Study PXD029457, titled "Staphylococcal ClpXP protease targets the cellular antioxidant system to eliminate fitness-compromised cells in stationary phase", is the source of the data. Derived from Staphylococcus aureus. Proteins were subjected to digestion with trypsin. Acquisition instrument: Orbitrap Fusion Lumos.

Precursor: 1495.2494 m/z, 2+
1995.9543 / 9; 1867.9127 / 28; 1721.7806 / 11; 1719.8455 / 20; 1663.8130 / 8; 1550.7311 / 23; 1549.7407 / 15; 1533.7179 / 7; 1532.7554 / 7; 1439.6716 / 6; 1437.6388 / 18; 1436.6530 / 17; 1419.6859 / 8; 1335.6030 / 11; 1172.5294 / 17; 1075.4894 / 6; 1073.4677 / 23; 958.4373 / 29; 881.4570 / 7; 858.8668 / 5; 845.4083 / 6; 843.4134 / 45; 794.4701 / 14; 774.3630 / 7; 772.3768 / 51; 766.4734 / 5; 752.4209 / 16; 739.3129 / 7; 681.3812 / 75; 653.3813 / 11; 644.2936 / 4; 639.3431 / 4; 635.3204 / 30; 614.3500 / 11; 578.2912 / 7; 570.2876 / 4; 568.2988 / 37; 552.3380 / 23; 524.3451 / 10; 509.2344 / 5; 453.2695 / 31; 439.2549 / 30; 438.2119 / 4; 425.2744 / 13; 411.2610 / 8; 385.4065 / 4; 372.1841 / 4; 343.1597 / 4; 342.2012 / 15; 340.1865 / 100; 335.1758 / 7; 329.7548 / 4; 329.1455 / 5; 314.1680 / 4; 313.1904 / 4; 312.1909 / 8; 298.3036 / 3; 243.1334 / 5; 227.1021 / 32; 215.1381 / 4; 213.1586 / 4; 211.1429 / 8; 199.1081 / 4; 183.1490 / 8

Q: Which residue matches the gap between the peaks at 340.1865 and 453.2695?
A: The peaks are 113.0830 apart, matching leucine or isoleucine (L/I) with residue mass 113.0841.

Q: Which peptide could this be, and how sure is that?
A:
1. LPEIVEIAEEFGLLTYVDDAHGSGVMGK | 99%

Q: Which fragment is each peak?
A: b3 340.19, b6 681.38, y8 772.38, y9 843.41, internal PEIVE 568.30, internal PE 227.10, b4 453.27, y7 635.32, internal PEIV 439.25, y10 958.44, b5 552.34, y11 1073.47, y15+i 1550.73, y17 1719.85, y12 1172.53, y14 1436.65, y15 1549.74, internal EIV 342.20, b7 794.47, a4 425.27, y13 1335.60, a5 524.35, y19 1995.95, a2 183.15, a3 312.19, b2 211.14, y3 335.18, y6 578.29, a7 766.47, internal EI 243.13, internal LT 215.14, internal PE-CO 199.11, internal IV 213.16

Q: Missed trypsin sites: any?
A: The peptide contains none.

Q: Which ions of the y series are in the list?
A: y3, y6, y7, y8, y9, y10, y11, y12, y13, y14, y15, y17 and y19.

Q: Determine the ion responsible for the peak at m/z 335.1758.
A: At m/z 335.1758 the ion is y3, which denotes the last 3 residues (MGK), charge 1+.